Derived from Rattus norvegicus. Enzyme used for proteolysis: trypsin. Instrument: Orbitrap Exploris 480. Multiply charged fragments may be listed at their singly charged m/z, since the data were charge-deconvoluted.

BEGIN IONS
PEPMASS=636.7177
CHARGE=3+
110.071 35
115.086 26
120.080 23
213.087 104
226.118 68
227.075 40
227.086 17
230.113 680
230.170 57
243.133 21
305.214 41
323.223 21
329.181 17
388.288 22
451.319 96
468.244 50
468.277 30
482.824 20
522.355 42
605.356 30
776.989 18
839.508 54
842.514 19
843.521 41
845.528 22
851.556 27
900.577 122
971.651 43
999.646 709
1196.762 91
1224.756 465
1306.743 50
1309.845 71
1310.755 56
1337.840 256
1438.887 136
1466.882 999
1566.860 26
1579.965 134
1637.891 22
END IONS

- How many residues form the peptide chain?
  Residues: 11.

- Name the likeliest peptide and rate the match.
  [+304.2071]-YK[+304.2071]VPQLEIVPN
Posterior probability: 0.99

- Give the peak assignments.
    1466.882 b7
  999.646 b3
  230.113 y2
  1224.756 b5
  1337.840 b6
  1438.887 a7
  1579.965 b8
  900.577 b2
  213.087 y2-NH3
  1196.762 a5
  1309.845 a6
  226.118 internal-PQ
  468.244 internal-PQLE
  971.651 a3
  305.214 intact tag
  468.277 b1
  243.133 internal-LE
  329.181 y3

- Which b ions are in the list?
  b1, b2, b3, b5, b6, b7 and b8.

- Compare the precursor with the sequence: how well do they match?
  Against the calculated m/z of 636.7199, the error is -3.4 ppm.

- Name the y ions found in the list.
  y2 and y3.